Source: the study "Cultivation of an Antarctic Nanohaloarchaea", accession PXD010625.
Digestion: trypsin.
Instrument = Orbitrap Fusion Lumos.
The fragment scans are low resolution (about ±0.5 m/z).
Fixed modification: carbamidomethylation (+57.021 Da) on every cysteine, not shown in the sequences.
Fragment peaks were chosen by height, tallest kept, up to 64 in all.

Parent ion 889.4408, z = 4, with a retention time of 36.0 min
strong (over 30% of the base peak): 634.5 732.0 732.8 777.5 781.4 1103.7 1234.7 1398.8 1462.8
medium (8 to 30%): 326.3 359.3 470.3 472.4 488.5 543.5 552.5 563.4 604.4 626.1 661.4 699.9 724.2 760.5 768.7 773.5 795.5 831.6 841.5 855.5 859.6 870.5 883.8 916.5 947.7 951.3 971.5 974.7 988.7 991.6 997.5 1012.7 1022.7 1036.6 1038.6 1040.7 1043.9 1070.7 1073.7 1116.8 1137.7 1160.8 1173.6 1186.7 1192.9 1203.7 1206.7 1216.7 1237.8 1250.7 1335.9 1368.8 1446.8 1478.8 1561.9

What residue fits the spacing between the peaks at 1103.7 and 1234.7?
Gap: 131.0 | Match: methionine (M) | Residue mass: 131.0

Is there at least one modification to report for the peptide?
Yes, this peptide has oxidation on M25.

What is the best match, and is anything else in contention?
- GVVGHLAPQEDMPFTEEGVVPDLVM[Oxidation]NPHALPSR 99%

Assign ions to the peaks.
359.3 y3, 472.4 y4, 543.5 y5, 552.5 b11(2+), 563.4 b6, 626.1 y11(2+), 634.5 b7, 732.0 y13(2+), 777.5 y7, 781.4 y14(2+), 841.5 b9-H2O, 859.6 b9 or y16(2+), 974.7 y26(3+), 997.5 b19(2+), 1038.6 y9, 1103.7 b11, 1137.7 y10, 1206.7 a12, 1216.7 b12-H2O, 1234.7 b12, 1250.7 y11, 1462.8 y13, 1478.8 b14, 1561.9 y14 or b15-H2O

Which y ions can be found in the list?
y3, y4, y5, y7, y9, y10, y11, y13, y14 and y26.

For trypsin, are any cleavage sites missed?
None were missed.

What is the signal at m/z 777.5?
m/z 777.5: y7, the last 7 residues (PHALPSR), charge 1+.